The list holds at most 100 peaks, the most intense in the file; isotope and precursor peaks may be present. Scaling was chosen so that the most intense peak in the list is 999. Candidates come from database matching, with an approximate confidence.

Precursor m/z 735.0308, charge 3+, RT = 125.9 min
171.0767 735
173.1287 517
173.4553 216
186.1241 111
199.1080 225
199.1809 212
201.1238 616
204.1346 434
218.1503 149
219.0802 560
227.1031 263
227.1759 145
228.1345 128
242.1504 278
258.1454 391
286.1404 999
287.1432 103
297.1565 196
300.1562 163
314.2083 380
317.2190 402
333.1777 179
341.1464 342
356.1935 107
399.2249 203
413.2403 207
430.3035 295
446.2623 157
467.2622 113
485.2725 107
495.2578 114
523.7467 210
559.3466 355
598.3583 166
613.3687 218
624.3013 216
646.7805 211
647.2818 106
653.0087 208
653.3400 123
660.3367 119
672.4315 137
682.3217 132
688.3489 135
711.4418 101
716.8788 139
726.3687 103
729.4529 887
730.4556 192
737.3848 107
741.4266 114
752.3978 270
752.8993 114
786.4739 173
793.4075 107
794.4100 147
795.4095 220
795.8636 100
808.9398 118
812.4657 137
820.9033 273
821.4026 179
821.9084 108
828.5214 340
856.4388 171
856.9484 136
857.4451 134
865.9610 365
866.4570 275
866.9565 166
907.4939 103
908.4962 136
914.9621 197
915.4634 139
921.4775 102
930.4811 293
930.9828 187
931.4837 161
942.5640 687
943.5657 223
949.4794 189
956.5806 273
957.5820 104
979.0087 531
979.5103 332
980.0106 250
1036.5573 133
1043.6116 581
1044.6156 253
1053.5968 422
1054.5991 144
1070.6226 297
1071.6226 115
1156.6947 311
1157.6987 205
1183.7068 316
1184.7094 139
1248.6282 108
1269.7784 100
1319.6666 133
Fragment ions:
* 218.1503 = y2
* 317.2190 = y3
* 613.3687 = y6
* 741.4266 = y8
* 812.4657 = y9
* 1248.6282 = y13
* 1319.6666 = y14
* 660.3367 = y14²⁺
* 716.8788 = y15²⁺
* 752.3978 = y16²⁺
* 808.9398 = y17²⁺
* 865.9610 = y18²⁺
* 930.4811 = y19²⁺
* 979.0087 = y20²⁺
* 653.0087 = y20³⁺
* 201.1238 = y2-NH3
* 523.7467 = y11-H2O²⁺
* 921.4775 = y19-H2O²⁺
* 219.0802 = a2
* 228.1345 = VAG internal
* 297.1565 = PAQ internal
* 341.1464 = PEN internal
* 467.2622 = PAQVA internal
* 653.3400 = y20³⁺ 13C
* 752.8993 = y16²⁺ 13C
* 866.4570 = y18²⁺ 13C
* 866.9565 = y18²⁺ 13C2
* 930.9828 = y19²⁺ 13C
* 931.4837 = y19²⁺ 13C2
* 979.5103 = y20²⁺ 13C
* 980.0106 = y20²⁺ 13C2
Top candidate: DMPENLALAALDVAGAPAQVAK plus a calcium ion in place of two protons (+37.947 Da), site not determined
Confidence in the match: 90%

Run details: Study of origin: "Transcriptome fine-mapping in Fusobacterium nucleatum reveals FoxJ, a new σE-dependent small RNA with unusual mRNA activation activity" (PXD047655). Source species: Fusobacterium nucleatum subsp. nucleatum ATCC 23726. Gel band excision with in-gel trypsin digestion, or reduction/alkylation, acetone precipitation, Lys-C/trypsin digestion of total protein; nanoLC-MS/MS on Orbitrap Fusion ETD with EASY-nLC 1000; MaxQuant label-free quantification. The sample: strain: ATCC 23726; material: cells; genome: NZ_CP028109.1. The digesting enzyme was trypsin. Tandem mass spectra were obtained on Orbitrap Fusion by means of HCD fragmentation.